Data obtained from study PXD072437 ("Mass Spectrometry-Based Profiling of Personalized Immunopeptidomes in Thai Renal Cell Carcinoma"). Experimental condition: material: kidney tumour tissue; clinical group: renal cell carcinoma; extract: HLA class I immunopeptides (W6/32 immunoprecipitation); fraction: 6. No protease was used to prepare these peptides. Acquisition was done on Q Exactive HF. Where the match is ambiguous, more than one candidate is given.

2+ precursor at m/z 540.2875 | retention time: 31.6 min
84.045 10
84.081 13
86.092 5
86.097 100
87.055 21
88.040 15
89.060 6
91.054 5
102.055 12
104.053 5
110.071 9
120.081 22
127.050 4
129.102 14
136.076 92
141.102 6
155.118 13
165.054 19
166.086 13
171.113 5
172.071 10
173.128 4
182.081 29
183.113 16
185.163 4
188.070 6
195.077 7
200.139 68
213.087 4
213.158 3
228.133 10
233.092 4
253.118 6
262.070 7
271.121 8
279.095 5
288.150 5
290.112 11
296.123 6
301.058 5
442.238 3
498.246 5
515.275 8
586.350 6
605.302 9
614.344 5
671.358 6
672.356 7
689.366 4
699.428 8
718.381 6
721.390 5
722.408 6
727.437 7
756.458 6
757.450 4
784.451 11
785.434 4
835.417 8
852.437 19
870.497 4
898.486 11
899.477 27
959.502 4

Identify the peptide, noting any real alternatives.
NLMRVLGNY
Estimated probability: 99%
Next best: nothing close

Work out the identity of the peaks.
immonium L/I = 86.097, a1 = 87.055, immonium M = 104.053, immonium Y = 136.076, LG internal = 171.113, GN internal = 172.071, y1 = 182.081, VL-28 internal = 185.163, a2 = 200.139, VL internal = 213.158, b2 = 228.133, y2-17 = 279.095, MR internal = 288.150, y2 = 296.123, b4-17 = 498.246, b4 = 515.275, a5 = 586.350, b5 = 614.344, a6 = 699.428, y6 = 721.390, b6 = 727.437, a7 = 756.458, b7 = 784.451, y7-17 = 835.417, y7 = 852.437, a8 = 870.497, b8 = 898.486

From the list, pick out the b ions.
b2, b4, b5, b6, b7 and b8.